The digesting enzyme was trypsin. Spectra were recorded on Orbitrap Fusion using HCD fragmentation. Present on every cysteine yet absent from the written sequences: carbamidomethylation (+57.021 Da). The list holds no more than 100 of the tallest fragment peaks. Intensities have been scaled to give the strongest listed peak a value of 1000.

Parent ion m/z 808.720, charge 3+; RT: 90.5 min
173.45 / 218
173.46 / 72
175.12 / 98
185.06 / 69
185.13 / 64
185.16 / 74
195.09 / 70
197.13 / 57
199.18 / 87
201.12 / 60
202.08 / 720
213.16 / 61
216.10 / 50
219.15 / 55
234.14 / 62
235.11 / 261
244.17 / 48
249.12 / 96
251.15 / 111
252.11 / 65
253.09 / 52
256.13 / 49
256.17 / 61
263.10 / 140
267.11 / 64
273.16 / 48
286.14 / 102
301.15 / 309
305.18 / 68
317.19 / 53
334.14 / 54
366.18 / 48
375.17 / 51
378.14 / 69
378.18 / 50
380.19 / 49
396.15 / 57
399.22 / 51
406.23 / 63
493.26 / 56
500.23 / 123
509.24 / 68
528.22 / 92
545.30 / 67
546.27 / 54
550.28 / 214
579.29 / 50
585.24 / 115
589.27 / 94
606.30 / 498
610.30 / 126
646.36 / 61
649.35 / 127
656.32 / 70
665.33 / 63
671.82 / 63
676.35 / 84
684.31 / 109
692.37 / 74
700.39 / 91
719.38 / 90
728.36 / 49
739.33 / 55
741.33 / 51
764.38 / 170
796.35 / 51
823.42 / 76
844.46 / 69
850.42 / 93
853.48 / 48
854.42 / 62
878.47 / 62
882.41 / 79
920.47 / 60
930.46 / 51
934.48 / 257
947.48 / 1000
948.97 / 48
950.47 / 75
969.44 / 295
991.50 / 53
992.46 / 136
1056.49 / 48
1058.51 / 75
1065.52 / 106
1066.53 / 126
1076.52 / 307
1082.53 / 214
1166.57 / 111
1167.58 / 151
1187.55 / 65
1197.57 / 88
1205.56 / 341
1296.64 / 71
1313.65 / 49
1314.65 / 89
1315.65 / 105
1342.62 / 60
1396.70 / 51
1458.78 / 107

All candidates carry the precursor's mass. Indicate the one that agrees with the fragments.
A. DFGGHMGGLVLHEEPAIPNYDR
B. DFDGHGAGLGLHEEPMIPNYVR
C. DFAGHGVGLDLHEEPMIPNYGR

C.

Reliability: almost certain, 99%
Annotated peaks: {"175.12": "y1", "509.24": "y4", "606.30": "y5", "719.38": "y6", "850.42": "y7", "947.48": "y8", "1076.52": "y9", "1205.56": "y10", "1342.62": "y11", "671.82": "y11²⁺", "728.36": "y12²⁺", "948.97": "y17²⁺", "263.10": "b2", "334.14": "b3", "528.22": "b5", "585.24": "b6", "684.31": "b7", "741.33": "b8", "854.42": "b9", "969.44": "b10", "1082.53": "b11", "610.30": "b12²⁺", "739.33": "b14²⁺", "378.18": "y3-NH3", "589.27": "y5-NH3", "930.46": "y8-NH3", "1058.51": "y9-H2O", "1187.55": "y10-H2O", "235.11": "a2", "500.23": "a5", "656.32": "a7", "195.09": "internal-GH", "251.15": "internal-LH", "252.11": "internal-GHG", "267.11": "internal-HE", "286.14": "internal-GLD", "366.18": "internal-DLH", "375.17": "internal-PNY", "378.14": "internal-HEE-H2O", "380.19": "internal-LHE", "396.15": "internal-HEE", "399.22": "internal-GLDL"}
Likely co-fragmented peptide: SNVFTMGIDVGSTASK (2+), giving b2 202.08, y2 234.14, b3 301.15, y3 305.18, y4 406.23, y5 493.26, y6 550.28, y7 649.35, y8 764.38, y10 934.48, y11 1065.52, y12 1166.57, y13 1313.65